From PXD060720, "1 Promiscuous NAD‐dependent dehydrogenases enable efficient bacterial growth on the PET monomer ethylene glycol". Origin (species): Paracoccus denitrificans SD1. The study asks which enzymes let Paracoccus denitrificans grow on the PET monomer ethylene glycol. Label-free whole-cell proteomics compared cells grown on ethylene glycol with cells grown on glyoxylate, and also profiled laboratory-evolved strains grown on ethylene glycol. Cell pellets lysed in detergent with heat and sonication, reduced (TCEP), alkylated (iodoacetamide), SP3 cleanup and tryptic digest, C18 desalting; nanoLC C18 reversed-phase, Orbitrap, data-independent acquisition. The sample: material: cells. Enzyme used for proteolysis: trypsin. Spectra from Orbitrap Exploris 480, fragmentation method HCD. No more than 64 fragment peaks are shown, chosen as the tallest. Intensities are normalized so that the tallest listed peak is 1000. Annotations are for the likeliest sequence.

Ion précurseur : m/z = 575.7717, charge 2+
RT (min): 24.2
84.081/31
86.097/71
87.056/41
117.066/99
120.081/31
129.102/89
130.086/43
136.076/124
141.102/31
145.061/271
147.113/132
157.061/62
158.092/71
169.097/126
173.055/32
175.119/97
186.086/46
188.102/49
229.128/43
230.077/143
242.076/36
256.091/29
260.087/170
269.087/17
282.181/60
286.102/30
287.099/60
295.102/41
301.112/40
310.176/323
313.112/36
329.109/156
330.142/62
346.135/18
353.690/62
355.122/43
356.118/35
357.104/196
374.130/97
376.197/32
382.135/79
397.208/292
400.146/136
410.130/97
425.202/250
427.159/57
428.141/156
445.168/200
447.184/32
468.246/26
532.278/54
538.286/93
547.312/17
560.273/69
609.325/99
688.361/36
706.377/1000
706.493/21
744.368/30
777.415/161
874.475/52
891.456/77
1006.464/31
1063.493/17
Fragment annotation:
| m/z | ion |
|---|---|
| 147.113 | y1 +K |
| 310.176 | y2 +Y |
| 425.202 | y3 +D |
| 538.286 | y4 +I |
| 609.325 | y5 +A |
| 706.377 | y6 +P |
| 353.690 | y6^2 |
| 777.415 | y7 +A |
| 891.456 | y8 +N |
| 145.061 | b2 +SG |
| 260.087 | b3 +D |
| 374.130 | b4 +N |
| 445.168 | b5 +A |
| 129.102 | y1-H2O |
| 130.086 | y1-NH3 |
| 688.361 | y6-H2O |
| 242.076 | b3-H2O |
| 356.118 | b4-H2O |
| 357.104 | b4-NH3 |
| 427.159 | b5-H2O |
| 428.141 | b5-NH3 |
| 117.066 | a2 |
| 346.135 | a4 |
| 141.102 | int AP-CO |
| 158.092 | int NA-CO |
| 169.097 | int AP |
| 173.055 | int GD |
| 186.086 | int NA |
| 230.077 | int DN |
| 282.181 | int PAI |
| 287.099 | int GDN |
| 301.112 | int DNA |
| 397.208 | int PAID |
| 560.273 | int PAIDY |
| 84.081 | imm(K-NH3) |
| 86.097 | imm(L/I) |
| 87.056 | imm(N) |
| 136.076 | imm(Y) |
Potential peptides:
- SGDNAPAIDYK: 99%
PTMs: none
Elemental formula: C49H75N13O19
Monoisotopic mass: 1149.5302 Da
Mass error: -1.2 ppm
Share of listed intensity explained: 79%
Bonds covered: 9 of 10
Taxon: Paracoccus denitrificans
Termini: one end was not made by the enzyme
Stretches of unproven order: S1-G2